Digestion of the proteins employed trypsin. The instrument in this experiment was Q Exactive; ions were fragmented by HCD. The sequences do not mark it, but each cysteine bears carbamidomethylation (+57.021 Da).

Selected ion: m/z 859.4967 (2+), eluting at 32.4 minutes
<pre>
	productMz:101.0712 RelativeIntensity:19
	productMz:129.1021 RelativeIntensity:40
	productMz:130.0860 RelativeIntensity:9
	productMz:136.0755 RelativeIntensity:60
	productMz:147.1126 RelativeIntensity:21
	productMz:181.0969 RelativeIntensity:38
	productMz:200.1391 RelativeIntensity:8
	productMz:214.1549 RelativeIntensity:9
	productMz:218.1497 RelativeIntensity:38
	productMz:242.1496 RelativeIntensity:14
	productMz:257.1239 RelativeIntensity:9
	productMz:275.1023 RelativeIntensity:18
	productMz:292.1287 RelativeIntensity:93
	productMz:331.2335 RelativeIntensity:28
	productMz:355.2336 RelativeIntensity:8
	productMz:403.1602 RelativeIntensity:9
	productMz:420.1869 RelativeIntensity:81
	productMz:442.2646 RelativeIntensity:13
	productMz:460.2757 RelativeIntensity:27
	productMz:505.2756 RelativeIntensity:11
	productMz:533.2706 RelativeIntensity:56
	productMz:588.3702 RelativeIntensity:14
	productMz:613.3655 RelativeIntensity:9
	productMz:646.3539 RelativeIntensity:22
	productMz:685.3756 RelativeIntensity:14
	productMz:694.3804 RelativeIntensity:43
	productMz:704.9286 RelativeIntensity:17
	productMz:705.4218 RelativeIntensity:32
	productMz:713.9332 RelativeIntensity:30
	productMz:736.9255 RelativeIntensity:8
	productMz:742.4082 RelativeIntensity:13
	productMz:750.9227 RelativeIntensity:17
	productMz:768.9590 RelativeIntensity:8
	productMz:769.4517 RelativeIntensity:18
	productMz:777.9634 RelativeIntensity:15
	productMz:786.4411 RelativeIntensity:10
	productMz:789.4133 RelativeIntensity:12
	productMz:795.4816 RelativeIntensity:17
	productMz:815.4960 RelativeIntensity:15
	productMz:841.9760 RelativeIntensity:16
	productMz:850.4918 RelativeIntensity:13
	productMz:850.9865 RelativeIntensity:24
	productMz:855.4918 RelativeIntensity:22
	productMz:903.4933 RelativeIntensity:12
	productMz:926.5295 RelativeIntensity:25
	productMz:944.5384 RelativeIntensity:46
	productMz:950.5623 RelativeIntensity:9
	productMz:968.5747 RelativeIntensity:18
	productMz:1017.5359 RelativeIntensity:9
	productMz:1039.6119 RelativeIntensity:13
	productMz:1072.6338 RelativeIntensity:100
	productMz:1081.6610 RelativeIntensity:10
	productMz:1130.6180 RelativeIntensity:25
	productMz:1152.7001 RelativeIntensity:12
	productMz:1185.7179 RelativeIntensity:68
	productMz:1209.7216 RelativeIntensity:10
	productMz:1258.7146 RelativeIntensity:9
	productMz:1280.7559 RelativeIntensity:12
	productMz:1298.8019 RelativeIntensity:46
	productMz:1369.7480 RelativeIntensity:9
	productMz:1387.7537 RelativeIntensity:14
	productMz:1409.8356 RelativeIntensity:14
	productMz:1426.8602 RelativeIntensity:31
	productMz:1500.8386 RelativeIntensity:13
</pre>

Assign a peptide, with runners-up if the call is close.
YQQLIKENLKEIAK, 0.99

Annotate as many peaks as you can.
| m/z | ion |
|---|---|
| 101.0712 | imm(Q) |
| 129.1021 | y1-H2O |
| 130.0860 | y1-NH3 |
| 136.0755 | imm(Y) |
| 147.1126 | y1 |
| 200.1391 | y2-H2O |
| 214.1549 | QL-CO internal |
| 218.1497 | y2 |
| 242.1496 | QL internal |
| 257.1239 | QQ internal |
| 275.1023 | b2-NH3 |
| 292.1287 | b2 |
| 331.2335 | y3 |
| 355.2336 | QLI internal |
| 403.1602 | b3-NH3 |
| 420.1869 | b3 |
| 442.2646 | y4-H2O |
| 460.2757 | y4 |
| 505.2756 | a4 |
| 533.2706 | b4 |
| 588.3702 | y5 |
| 646.3539 | b5 |
| 685.3756 | b11-H2O 2+ |
| 694.3804 | b11 2+ |
| 704.9286 | y12-H2O 2+ |
| 705.4218 | y12-NH3 2+ |
| 713.9332 | y12 2+ |
| 742.4082 | b12-NH3 2+ |
| 750.9227 | b12 2+ |
| 768.9590 | y13-H2O 2+ |
| 769.4517 | y13-NH3 2+ |
| 777.9634 | y13 2+ |
| 786.4411 | b13 2+ |
| 815.4960 | y7 |
| 850.4918 | p-H2O 2+ |
| 850.9865 | p-NH3 2+ |
| 903.4933 | b7 |
| 926.5295 | y8-H2O |
| 944.5384 | y8 |
| 1017.5359 | b8 |
| 1072.6338 | y9 |
| 1130.6180 | b9 |
| 1185.7179 | y10 |
| 1258.7146 | b10 |
| 1298.8019 | y11 |
| 1369.7480 | b11-H2O |
| 1387.7537 | b11 |
| 1409.8356 | y12-NH3 |
| 1426.8602 | y12 |
| 1500.8386 | b12 |

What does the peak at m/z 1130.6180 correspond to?
m/z 1130.6180 is labelled b9, which refers to the first 9 residues (YQQLIKENL), charge 1+.